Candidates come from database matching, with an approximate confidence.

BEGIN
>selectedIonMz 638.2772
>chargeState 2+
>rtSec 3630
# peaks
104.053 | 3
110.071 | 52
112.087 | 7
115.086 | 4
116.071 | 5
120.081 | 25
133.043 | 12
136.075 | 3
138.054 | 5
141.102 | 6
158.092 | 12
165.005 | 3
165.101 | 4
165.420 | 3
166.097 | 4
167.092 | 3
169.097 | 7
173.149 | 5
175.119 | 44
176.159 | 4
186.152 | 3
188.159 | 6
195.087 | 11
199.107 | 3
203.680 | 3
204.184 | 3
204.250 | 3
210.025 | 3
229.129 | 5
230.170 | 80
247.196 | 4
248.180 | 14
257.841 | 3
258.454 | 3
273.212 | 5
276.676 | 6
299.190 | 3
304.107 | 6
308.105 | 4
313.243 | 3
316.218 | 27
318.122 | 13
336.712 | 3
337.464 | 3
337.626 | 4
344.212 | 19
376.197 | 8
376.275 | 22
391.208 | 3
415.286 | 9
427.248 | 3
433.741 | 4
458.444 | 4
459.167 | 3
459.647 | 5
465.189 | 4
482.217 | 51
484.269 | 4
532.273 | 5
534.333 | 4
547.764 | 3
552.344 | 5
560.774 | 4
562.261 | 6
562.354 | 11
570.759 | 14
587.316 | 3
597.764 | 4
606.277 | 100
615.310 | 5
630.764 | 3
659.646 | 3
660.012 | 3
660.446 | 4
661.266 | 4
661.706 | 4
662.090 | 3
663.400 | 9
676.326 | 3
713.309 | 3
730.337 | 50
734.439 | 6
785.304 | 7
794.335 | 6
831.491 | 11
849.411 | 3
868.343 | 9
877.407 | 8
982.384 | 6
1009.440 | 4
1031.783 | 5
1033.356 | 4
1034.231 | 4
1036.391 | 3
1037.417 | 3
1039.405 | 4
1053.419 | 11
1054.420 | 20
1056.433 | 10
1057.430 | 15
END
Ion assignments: 104.05 Imm-M, 112.09 Imm-R-NH3, 120.08 Imm-F, 133.04 Imm-C(cam), 158.09 y(1)-NH3, 175.12 y(1), 230.17 intact tag, 316.22 a(1), 318.12 y(2)-NH3, 344.21 b(1), 465.19 y(3)-NH3, 482.22 y(3), 532.27 b(3), 606.28 parent-CH4SO²⁺, 615.31 b(4)-CH4SO, 730.34 b(5)-CH4SO, 794.34 b(5), 868.34 y(7)-CH4SO, 877.41 b(6)-CH4SO
Sequence: (tmt)-NMGM(ox)DFC(cam)R
Certainty: toss-up
Alternative assignments: (tmt)-NM(ox)GMDFC(cam)R (toss-up)
The peaks do not settle the modification site.
Organism: Mus musculus

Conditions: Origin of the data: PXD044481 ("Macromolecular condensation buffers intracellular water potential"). Material from Mus musculus was analysed. Recorded for this sample: material: primary lung fibroblasts; tmt channels: control, hypoosmotic, hyperosmotic, low temperature, high temperature (duplicates) mixed in one run. Proteins were digested with trypsin. MS2 spectra: HCD, acquired on Q Exactive.